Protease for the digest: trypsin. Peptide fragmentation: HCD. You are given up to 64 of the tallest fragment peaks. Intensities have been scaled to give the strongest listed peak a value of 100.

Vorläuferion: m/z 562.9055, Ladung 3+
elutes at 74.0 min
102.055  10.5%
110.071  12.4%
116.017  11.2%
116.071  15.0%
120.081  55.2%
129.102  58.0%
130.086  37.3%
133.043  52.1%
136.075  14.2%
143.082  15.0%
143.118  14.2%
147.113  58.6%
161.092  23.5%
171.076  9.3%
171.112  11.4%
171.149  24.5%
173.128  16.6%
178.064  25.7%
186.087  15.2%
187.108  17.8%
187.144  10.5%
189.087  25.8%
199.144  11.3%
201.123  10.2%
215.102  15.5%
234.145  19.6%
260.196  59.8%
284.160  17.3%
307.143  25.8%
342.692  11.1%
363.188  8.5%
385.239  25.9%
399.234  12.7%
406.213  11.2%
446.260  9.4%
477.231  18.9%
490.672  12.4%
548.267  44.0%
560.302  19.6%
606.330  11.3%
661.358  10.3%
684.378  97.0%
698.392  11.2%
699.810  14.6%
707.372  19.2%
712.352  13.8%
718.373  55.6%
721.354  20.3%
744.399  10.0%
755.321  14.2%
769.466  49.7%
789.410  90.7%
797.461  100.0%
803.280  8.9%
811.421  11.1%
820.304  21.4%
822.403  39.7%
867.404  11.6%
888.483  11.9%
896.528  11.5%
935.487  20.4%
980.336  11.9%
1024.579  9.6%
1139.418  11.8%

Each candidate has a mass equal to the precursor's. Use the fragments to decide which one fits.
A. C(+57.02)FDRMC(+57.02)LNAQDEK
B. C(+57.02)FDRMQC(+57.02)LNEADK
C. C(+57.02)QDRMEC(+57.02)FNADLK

Best fit: C
Matched b and y fragment ions: 1 for A, 1 for B and 10 for C.

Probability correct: 0.99
Fragment annotation: Imm-E at 102.055; Imm-F at 120.081; y1-18 at 129.102; y1-17 at 130.086; a1 at 133.043; y1 at 147.113; y2 at 260.196; y4 at 446.260; b7(2+) at 490.672; y5 at 560.302; y11(2+) at 699.810; y6 at 707.372; y12-17(2+) at 755.321; b6-17 at 803.280; b6 at 820.304; y7 at 867.404; b7 at 980.336